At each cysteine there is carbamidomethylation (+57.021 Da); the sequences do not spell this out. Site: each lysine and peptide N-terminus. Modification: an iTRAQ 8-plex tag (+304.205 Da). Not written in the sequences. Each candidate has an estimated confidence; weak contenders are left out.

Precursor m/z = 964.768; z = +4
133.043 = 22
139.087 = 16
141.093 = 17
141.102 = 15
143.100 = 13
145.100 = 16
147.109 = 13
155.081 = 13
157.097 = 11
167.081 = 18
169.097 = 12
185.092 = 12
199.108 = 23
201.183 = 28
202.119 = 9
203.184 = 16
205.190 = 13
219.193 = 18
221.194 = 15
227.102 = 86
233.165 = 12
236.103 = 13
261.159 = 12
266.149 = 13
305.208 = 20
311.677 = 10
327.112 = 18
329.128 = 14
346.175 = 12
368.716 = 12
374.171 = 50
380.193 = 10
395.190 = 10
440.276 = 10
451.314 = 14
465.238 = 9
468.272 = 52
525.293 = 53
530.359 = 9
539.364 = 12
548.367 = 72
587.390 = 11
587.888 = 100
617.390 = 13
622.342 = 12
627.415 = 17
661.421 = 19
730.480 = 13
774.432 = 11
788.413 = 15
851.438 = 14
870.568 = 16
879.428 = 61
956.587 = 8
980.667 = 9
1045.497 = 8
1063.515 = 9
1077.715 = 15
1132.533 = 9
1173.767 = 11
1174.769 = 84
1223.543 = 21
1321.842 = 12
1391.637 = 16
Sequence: YGPPCPSCPAPEFLGGPSVFLFPPKPK
Reliability: near certain
PTMs: only the fixed ones
Formula: C161[13C]21H275N40[15N]3O44S2
Monoisotopic mass: 3855.0660 Da
Intensity explained: 71%
Bond coverage: 13 of 26
Protein match: Immunoglobulin heavy constant gamma 4 (IGHG4, P01861)
Position in protein: 102-128
Species: Homo sapiens
Precursor neutral mass: 3855.043 Da
Ion assignments: Imm-C(cam) (133.043), int(PA-CO) (141.102), int(GP) (155.081), int(PS-CO) (157.097), int(PS-H2O) (167.081), int(PA) (169.097), int(PS) (185.092), int(PE-CO) (199.108), int(PE) (227.102), int(FL-CO) (233.165), int(FL) (261.159), int(PAP) (266.149), cleaved tag (305.208), int(CPA) (329.128), int(PEF) (374.171), int(PAPE) (395.190), a1 (440.276), y1 (451.314), b1 (468.272), b2 (525.293), y2-H2O (530.359), y4^2 (539.364), y2 (548.367), y5^2 (587.888), b3 (622.342), y6^2 (661.421), a5 (851.438), b5 (879.428), y3 (980.667), b7-H2O (1045.497), b7 (1063.515), y4 (1077.715), y5 (1174.769), b8 (1223.543), y6 (1321.842), b10 (1391.637)

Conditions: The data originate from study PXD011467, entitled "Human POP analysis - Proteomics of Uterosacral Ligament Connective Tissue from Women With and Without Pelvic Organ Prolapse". The sample was obtained from Homo sapiens. Recorded for this sample: material: uterosacral ligament connective tissue. Proteolytic enzyme: trypsin. Recorded on Q Exactive.